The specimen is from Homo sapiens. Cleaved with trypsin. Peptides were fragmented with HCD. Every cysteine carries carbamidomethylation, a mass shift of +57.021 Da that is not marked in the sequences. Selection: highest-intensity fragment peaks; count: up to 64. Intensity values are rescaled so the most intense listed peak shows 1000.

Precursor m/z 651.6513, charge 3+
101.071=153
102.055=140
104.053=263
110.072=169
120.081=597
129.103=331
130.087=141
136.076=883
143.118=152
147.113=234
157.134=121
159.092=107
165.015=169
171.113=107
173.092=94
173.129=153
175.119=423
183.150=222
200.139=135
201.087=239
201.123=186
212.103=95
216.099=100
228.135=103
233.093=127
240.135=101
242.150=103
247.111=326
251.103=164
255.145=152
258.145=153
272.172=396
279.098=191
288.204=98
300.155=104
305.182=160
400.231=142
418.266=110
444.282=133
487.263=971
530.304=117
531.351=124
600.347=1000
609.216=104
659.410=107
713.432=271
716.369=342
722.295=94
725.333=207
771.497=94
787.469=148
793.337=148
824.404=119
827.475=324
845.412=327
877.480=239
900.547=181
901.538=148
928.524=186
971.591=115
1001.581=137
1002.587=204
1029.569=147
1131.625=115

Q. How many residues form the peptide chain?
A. It contains 18 residues.

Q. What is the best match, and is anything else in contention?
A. YDGSGQ(+0.98)IAMTTNLLSQPR (0.99)

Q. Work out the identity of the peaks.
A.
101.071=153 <imm Q>
102.055=140 <unknown>
104.053=263 <imm M>
110.072=169 <unknown>
120.081=597 <unknown>
129.103=331 <unknown>
130.087=141 <unknown>
136.076=883 <imm Y>
143.118=152 <unknown>
147.113=234 <unknown>
157.134=121 <unknown>
159.092=107 <unknown>
165.015=169 <unknown>
171.113=107 <unknown>
173.092=94 <unknown>
173.129=153 <internal-LS-CO>
175.119=423 <y1>
183.150=222 <unknown>
200.139=135 <internal-NL-CO>
201.087=239 <unknown>
201.123=186 <internal-LS>
212.103=95 <unknown>
216.099=100 <internal-TN>
228.135=103 <internal-NL>
233.093=127 <unknown>
240.135=101 <unknown>
242.150=103 <unknown>
247.111=326 <unknown>
251.103=164 <a2>
255.145=152 <y2-NH3>
258.145=153 <unknown>
272.172=396 <y2>
279.098=191 <b2>
288.204=98 <unknown>
300.155=104 <internal-GQ(+0.98)I>
305.182=160 <unknown>
400.231=142 <y3>
418.266=110 <unknown>
444.282=133 <unknown>
487.263=971 <y4>
530.304=117 <unknown>
531.351=124 <unknown>
600.347=1000 <y5>
609.216=104 <b6>
659.410=107 <unknown>
713.432=271 <y6>
716.369=342 <unknown>
722.295=94 <b7>
725.333=207 <unknown>
771.497=94 <unknown>
787.469=148 <unknown>
793.337=148 <b8>
824.404=119 <unknown>
827.475=324 <y7>
845.412=327 <unknown>
877.480=239 <unknown>
900.547=181 <unknown>
901.538=148 <unknown>
928.524=186 <y8>
971.591=115 <unknown>
1001.581=137 <unknown>
1002.587=204 <unknown>
1029.569=147 <y9>
1131.625=115 <unknown>

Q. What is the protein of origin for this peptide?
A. Low-density lipoprotein receptor-related protein 2 (LRP2, P98164), residues 2621 to 2638.